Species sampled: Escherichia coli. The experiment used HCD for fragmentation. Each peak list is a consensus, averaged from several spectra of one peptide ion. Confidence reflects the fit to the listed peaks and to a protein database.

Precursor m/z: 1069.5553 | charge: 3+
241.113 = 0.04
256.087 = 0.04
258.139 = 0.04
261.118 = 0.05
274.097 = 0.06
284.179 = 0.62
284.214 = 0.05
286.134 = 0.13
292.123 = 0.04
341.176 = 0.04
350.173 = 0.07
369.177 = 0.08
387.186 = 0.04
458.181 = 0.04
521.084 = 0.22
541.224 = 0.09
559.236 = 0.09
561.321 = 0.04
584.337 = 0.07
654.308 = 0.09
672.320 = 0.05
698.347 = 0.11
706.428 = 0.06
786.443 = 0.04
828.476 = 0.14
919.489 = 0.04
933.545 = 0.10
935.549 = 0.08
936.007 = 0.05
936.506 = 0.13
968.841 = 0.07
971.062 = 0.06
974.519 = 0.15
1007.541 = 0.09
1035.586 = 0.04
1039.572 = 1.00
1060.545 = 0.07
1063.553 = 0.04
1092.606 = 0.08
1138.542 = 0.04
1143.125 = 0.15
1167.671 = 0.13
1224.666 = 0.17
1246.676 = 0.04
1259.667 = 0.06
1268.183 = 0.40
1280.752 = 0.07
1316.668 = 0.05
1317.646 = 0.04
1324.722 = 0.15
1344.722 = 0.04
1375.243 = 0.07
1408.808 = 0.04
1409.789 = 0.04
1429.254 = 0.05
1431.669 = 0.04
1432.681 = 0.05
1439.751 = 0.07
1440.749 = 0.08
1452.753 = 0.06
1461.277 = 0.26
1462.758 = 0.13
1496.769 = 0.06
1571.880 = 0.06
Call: DAVN(deam)GTISYTNEAGKIYQLKPNPAVLIC(cam)R, probability 0.99
Modifications: deamidation on N4 and carbamidomethylation on C28
Matched intensity: 58%
Cleavages seen: 18 of 28
Protein's organism: Escherichia coli
Fragment ions: 561.321 y4, 828.476 y7, 1039.572 y9, 1167.671 y10, 584.337 y10²⁺, 1280.752 y11, 1408.808 y12, 1571.880 y13, 786.443 y13²⁺, 935.549 y16²⁺, 971.062 y17²⁺, 1035.586 y18²⁺, 1092.606 y19²⁺, 1143.125 y20²⁺, 1224.666 y21²⁺, 1268.183 y22²⁺, 1324.722 y23²⁺, 1375.243 y24²⁺, 1461.277 y26²⁺, 974.519 y26³⁺, 1007.541 y27³⁺, 458.181 b5, 559.236 b6, 672.320 b7, 1259.667 y22-NH3²⁺, 1452.753 y26-NH3²⁺, 541.224 b6-H2O, 654.308 b7-H2O, 1063.553 prec-H2O³⁺, 387.186 int(N(deam)GTI), 1409.789 y12+i